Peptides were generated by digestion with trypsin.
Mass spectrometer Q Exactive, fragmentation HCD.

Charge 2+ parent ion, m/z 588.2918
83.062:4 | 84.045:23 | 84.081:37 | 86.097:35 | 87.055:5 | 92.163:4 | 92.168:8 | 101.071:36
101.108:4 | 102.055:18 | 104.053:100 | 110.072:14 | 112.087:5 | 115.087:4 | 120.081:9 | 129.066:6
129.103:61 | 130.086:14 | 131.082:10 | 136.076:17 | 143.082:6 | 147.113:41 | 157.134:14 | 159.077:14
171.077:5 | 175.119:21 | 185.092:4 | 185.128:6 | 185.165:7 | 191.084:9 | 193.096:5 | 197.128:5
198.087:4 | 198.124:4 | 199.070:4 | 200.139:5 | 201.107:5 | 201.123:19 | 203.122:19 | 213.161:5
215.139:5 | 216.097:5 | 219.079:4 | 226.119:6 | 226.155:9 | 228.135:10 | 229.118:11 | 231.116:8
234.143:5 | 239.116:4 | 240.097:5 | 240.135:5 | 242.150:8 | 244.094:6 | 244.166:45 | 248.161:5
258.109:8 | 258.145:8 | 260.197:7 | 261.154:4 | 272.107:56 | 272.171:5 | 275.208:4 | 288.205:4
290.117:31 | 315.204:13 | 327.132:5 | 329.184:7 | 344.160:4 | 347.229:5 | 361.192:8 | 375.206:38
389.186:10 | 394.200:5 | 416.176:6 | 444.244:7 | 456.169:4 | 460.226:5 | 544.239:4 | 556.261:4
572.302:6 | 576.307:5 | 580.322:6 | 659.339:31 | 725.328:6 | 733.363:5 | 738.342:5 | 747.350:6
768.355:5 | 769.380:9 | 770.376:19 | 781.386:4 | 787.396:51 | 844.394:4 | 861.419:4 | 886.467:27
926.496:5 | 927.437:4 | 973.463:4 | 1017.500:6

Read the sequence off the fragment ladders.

The precursor, m/z 588.2918 with charge state 2+, has neutral mass 1174.569 Da.

y series, read from the C-terminus, starting from water plus a proton (19.018):
y1 147.113: +128.095 = K
y2 244.166: +97.053 = P
y3 315.204: +71.038 = A
y4 444.244: +129.040 = E
y5 572.302: +128.058 = Q
y6 659.339: +87.037 = S
y7 787.396: +128.057 = Q
y8 886.467: +99.071 = V
y9 1017.500: +131.033 = M
Subtract the last y ion from the whole peptide (MH+): 158.08 = possibly A + S, or G + T (order not shown)

b series, N-terminal end first, starting from the mass of a proton (1.007):
b2 159.077: +158.070 = possibly A + S, or G + T (order not shown)
b3 290.117: +131.040 = M
b4 389.186: +99.069 = V

Reading, N- to C-terminus: {158.070}MVQSQEAPK (unresolved stretches are given as masses).

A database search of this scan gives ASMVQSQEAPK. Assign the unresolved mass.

The gap of 158.070 is AS, calculated 158.069.
Total: 1174.565 Da calculated, 1174.569 Da from the precursor.

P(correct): 0.99
Ion assignments:
84.045: Imm-E-H2O
84.081: Imm-K-NH3
101.071: Imm-Q
101.108: Imm-K
102.055: Imm-E
104.053: Imm-M
129.103: y1-H2O
130.086: y1-NH3
131.082: a2
147.113: y1
159.077: b2
191.084: int SM-CO
198.087: int QS-H2O
200.139: int VQ-CO
203.122: int MV-CO
216.097: int QS
219.079: int SM
226.155: y2-H2O
228.135: int VQ
231.116: int MV
240.097: int QE-H2O
244.166: y2
258.109: int QE
272.107: b3-H2O
290.117: b3
315.204: y3
344.160: int QSQ
361.192: a4
389.186: b4
394.200: y7++
416.176: int SQEA
444.244: y4
572.302: y5
659.339: y6
769.380: y7-H2O
770.376: y7-NH3
787.396: y7
886.467: y8
1017.500: y9